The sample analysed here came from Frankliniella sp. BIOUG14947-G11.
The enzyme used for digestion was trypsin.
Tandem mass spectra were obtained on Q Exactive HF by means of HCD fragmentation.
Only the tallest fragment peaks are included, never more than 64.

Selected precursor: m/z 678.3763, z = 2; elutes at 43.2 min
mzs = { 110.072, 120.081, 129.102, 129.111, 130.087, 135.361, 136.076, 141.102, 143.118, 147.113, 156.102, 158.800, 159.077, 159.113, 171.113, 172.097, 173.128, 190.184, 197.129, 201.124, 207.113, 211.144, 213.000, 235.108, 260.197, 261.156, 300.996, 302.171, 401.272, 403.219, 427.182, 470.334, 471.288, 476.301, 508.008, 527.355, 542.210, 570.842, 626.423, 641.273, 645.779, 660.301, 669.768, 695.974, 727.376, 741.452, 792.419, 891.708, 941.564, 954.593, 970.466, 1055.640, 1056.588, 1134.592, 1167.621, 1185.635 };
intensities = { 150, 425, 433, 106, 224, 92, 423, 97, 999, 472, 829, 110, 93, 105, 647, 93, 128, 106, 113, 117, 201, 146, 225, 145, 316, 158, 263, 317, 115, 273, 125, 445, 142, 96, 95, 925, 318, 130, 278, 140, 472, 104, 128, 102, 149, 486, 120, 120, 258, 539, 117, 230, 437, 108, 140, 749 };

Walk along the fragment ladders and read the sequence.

From precursor m/z 678.3763 and charge 2+, the neutral mass comes to 1354.738 Da.

y series (read from the C-terminus; start 19.018, water plus a proton):
y1 147.113: +128.095 = K
y2 260.197: +113.084 = L/I
y4 470.334: +210.137 = a gap that could be L/I + P
y5 527.355: +57.021 = G
y6 626.423: +99.068 = V
y7 741.452: +115.029 = D
y? 941.564: +200.112 = a gap that could be L/I + S, or T + V
y? 1056.588: +115.024 = D
y? 1185.635: +129.047 = E
Last y ion to whole peptide (MH+): 170.11 = a gap that could be A + V, or G + L/I

These singly charged ions give only part of the sequence: {170.11}ED{200.112}DVG{210.137}LK. Leu and Ile weigh the same, so both are written L.

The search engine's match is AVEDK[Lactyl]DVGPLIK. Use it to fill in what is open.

170.11 = AV (calculated 170.106)
200.112 = K[Lactyl] (calculated 200.116)
210.137 = PL (calculated 210.137)
The peptide's calculated mass is 1354.734 Da.

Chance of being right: 0.90
What each peak is:
- 129.102: y1-H2O
- 130.087: y1-NH3
- 143.118: a2
- 147.113: y1
- 171.113: b2
- 211.144: int PL
- 260.197: y2
- 470.334: y4
- 471.288: y8 2+
- 527.355: y5
- 626.423: y6
- 741.452: y7
- 941.564: y8
- 1056.588: y9
- 1167.621: y10-H2O
- 1185.635: y10